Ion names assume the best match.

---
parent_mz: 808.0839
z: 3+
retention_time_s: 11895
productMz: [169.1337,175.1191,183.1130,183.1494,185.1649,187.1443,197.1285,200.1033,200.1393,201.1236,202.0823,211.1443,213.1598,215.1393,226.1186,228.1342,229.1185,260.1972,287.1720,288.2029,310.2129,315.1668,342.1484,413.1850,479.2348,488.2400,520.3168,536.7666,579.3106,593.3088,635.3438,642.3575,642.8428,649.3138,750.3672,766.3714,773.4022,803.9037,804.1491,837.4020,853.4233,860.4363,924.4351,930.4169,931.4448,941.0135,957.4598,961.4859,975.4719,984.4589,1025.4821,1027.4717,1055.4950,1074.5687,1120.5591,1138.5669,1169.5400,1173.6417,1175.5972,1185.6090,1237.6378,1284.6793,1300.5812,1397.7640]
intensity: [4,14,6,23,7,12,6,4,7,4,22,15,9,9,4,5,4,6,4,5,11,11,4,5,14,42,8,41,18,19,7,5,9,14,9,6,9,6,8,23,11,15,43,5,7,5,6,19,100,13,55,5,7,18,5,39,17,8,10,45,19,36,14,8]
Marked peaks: [(260.1972, "y2 +IK"), (187.1443, "y3^2 +L"), (520.3168, "y4 +M[Oxidation]"), (635.3438, "y5 +D"), (750.3672, "y6 +D"), (837.4020, "y7 +S"), (924.4351, "y8 +S"), (1025.4821, "y9 +T"), (1138.5669, "y10 +L"), (1237.6378, "y11 +V"), (342.1484, "b2 +C[Nethylmaleimide]I"), (413.1850, "b3 +A"), (649.3138, "b5 +VH"), (975.4719, "b8 +PTQ"), (488.2400, "b8^2"), (536.7666, "b9^2 +P"), (1185.6090, "b10 +L"), (593.3088, "b10^2"), (1284.6793, "b11 +V"), (642.8428, "b11^2"), (1397.7640, "b12 +L"), (773.4022, "y7-CH4SO"), (860.4363, "y8-CH4SO"), (961.4859, "y9-CH4SO"), (1074.5687, "y10-CH4SO"), (1120.5591, "y10-H2O"), (1173.6417, "y11-CH4SO"), (957.4598, "b8-H2O"), (479.2348, "b8-H2O^2"), (1055.4950, "b9-NH3"), (183.1494, "internal-PL-CO"), (185.1649, "internal-LV-CO"), (197.1285, "internal-LT-H2O"), (211.1443, "internal-PL"), (213.1598, "internal-LV"), (215.1393, "internal-LT"), (226.1186, "internal-QP"), (310.2129, "internal-PLV")]
Proposed sequence: C[Nethylmaleimide]IAVHPTQPLVLTSSDDM[Oxidation]LIK (99%)
Theoretical neutral mass: 2421.2284 Da
Mass error: +0.6 ppm
Bond coverage: 15 of 20
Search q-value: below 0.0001
Protein match: Coatomer subunit beta' (beta'COP, O62621)
Position in protein: 104-124

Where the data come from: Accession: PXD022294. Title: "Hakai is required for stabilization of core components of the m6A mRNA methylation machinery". Organism of origin: Drosophila melanogaster. The sample: strain: S2R+; material: cells; genotype: control knockdown (lacZ dsRNA). Proteins were digested with trypsin. The fragmentation method was HCD, and the measurements were made on Q Exactive Plus.